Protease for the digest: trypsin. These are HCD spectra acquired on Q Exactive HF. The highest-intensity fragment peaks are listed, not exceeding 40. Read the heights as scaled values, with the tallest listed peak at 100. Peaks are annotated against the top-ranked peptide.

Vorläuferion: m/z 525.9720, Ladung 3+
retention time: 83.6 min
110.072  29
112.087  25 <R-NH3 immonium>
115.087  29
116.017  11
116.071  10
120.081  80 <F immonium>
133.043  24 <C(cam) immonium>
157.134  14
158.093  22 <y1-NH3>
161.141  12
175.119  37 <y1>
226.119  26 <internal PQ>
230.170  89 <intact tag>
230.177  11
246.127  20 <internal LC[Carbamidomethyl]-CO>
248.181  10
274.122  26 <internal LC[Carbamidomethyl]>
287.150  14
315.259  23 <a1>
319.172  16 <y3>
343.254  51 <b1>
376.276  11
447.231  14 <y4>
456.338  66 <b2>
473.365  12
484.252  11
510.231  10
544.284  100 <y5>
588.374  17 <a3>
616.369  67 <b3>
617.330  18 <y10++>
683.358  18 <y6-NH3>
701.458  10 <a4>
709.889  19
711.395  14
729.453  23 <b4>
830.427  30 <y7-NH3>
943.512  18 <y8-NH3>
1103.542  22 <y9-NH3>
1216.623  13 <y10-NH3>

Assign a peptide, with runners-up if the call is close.
[TMT6plex]-ILC[Carbamidomethyl]LFRPQSGR
Confidence: confident, 99%
Alternatives: none

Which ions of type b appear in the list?
b1, b2, b3 and b4.

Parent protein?
5-hydroxymethyl-dUMP N-hydrolase (DNPH1, O43598), residues 115 to 125.